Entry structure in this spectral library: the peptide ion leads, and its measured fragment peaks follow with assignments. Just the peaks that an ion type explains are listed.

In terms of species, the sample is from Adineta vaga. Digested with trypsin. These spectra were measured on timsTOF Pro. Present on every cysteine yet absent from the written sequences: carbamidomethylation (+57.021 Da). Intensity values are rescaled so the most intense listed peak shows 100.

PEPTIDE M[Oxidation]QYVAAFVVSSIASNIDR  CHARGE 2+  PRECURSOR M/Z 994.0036
productMz 247.142 ab 7 annotation FV internal
productMz 391.201 ab 7 annotation QYV internal
productMz 517.275 ab 13 annotation y4
productMz 591.257 ab 7 annotation b5-H2O
productMz 604.314 ab 33 annotation y5
productMz 662.299 ab 10 annotation b6-H2O
productMz 675.338 ab 24 annotation y6
productMz 680.304 ab 15 annotation b6
productMz 788.424 ab 9 annotation y7
productMz 827.376 ab 32 annotation b7
productMz 875.457 ab 22 annotation y8
productMz 908.428 ab 20 annotation b8-H2O
productMz 926.440 ab 25 annotation b8
productMz 962.490 ab 100 annotation y9
productMz 1007.490 ab 12 annotation b9-H2O
productMz 1025.512 ab 7 annotation b9
productMz 1061.557 ab 85 annotation y10
productMz 1160.626 ab 45 annotation y11
productMz 1307.697 ab 72 annotation y12
productMz 1378.717 ab 13 annotation y13
productMz 1987.006 ab 69 annotation prec
Confidence: 99%

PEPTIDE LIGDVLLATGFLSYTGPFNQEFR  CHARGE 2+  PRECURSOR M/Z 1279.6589
productMz 385.211 ab 2 annotation IGDV internal
productMz 399.226 ab 1 annotation b4
productMz 451.231 ab 1 annotation y3
productMz 498.295 ab 4 annotation b5
productMz 579.290 ab 1 annotation y4
productMz 583.385 ab 2 annotation a6
productMz 611.378 ab 8 annotation b6
productMz 693.326 ab 1 annotation y5
productMz 696.468 ab 1 annotation a7
productMz 724.459 ab 8 annotation b7
productMz 795.496 ab 11 annotation b8
productMz 878.531 ab 2 annotation b9-H2O
productMz 896.547 ab 4 annotation b9
productMz 935.557 ab 3 annotation b10-H2O
productMz 937.454 ab 6 annotation y7
productMz 953.572 ab 3 annotation b10
productMz 994.479 ab 8 annotation y8
productMz 1095.521 ab 6 annotation y9
productMz 1100.630 ab 4 annotation b11
productMz 1195.719 ab 1 annotation b12-H2O
productMz 1213.711 ab 2 annotation b12
productMz 1258.589 ab 4 annotation y10
productMz 1345.622 ab 3 annotation y11
productMz 1458.702 ab 1 annotation y12
productMz 1662.783 ab 2 annotation y14
productMz 2558.330 ab 100 annotation prec
Confidence: 90%

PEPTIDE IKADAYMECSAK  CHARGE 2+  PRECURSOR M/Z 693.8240
productMz 242.185 ab 2 annotation b2
productMz 313.227 ab 2 annotation b3
productMz 421.171 ab 2 annotation ADAY internal
productMz 428.253 ab 5 annotation b4
productMz 465.215 ab 7 annotation y4
productMz 499.291 ab 3 annotation b5
productMz 576.247 ab 2 annotation y5-H2O
productMz 594.257 ab 8 annotation y5
productMz 662.354 ab 9 annotation b6
productMz 684.819 ab 3 annotation prec-H2O^2
productMz 725.294 ab 13 annotation y6
productMz 888.359 ab 15 annotation y7
productMz 922.436 ab 2 annotation b8
productMz 959.396 ab 21 annotation y8
productMz 1074.427 ab 17 annotation y9
productMz 1127.443 ab 5 annotation y10-H2O
productMz 1145.462 ab 57 annotation y10
productMz 1256.541 ab 3 annotation y11-NH3
productMz 1273.557 ab 58 annotation y11
productMz 1386.642 ab 100 annotation prec
Confidence: 99%

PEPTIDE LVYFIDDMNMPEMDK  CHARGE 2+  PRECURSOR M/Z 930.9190
productMz 376.225 ab 33 annotation b3
productMz 495.300 ab 22 annotation a4
productMz 523.293 ab 34 annotation b4
productMz 619.277 ab 100 annotation y5
productMz 636.375 ab 18 annotation b5
productMz 750.319 ab 13 annotation y6
productMz 1110.428 ab 29 annotation y9
productMz 1225.454 ab 67 annotation y10
productMz 1338.542 ab 37 annotation y11
productMz 1485.603 ab 29 annotation y12
productMz 1648.678 ab 29 annotation y13
Confidence: 99%

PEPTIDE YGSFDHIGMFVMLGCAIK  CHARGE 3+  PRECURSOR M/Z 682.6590
productMz 548.285 ab 82 annotation y5
productMz 661.372 ab 60 annotation y6
productMz 707.280 ab 14 annotation b6
productMz 738.891 ab 12 annotation y13^2
productMz 792.406 ab 100 annotation y7
productMz 820.368 ab 14 annotation b7
productMz 877.388 ab 20 annotation b8
productMz 891.483 ab 30 annotation y8
productMz 913.445 ab 19 annotation y16^2
productMz 1008.418 ab 22 annotation b9
productMz 1038.550 ab 23 annotation y9
productMz 1155.487 ab 14 annotation b10
productMz 1254.574 ab 25 annotation b11
productMz 1882.902 ab 53 annotation y17
Confidence: 99%